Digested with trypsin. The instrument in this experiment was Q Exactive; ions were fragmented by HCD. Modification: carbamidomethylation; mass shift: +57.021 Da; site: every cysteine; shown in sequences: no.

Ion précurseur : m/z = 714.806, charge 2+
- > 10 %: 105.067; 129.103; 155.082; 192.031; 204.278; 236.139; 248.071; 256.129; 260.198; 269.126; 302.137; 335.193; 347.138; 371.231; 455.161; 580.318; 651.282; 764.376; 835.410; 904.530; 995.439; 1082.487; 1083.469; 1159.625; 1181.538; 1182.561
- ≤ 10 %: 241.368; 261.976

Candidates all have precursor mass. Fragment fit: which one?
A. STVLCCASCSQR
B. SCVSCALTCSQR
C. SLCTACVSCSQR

Best fit: B

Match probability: 0.99
Peak identities: b2 at 248.071, b3 at 347.138, y5 at 651.282, y6 at 764.376, y7 at 835.410, y8 at 995.439, y9 at 1082.487, y10 at 1181.538